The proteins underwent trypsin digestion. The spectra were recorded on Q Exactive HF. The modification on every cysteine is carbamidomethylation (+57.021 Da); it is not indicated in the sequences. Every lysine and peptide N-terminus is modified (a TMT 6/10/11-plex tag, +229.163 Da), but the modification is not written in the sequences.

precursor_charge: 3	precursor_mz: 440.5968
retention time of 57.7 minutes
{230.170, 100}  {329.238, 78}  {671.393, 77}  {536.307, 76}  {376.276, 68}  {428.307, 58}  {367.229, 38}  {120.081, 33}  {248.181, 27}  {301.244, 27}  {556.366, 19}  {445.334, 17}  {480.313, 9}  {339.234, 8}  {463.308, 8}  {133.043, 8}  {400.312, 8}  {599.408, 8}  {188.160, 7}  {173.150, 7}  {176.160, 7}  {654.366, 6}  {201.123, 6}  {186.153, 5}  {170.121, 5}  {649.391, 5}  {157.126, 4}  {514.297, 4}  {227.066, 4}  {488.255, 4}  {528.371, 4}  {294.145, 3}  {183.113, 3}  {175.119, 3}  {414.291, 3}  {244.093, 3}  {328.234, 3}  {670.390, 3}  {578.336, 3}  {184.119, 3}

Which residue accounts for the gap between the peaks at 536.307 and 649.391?
Subtraction gives 113.084, which matches the residue mass of leucine or isoleucine (L/I) (113.084).

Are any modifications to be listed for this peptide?
Nope.

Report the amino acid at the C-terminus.
Lysine, written K.

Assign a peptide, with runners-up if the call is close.
VVQDLCK
Match probability: 99%
Alternatives: -

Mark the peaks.
ion	m/z
intact tag	230.170
b1	329.238
b4	671.393
y2	536.307
y1	376.276
b2	428.307
a1	301.244
b3	556.366
imm(C(cam))	133.043
a2	400.312
b4-NH3	654.366
y3	649.391
a3	528.371
internal QD	244.093

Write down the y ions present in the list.
y1, y2 and y3.

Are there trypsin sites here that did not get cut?
It has none.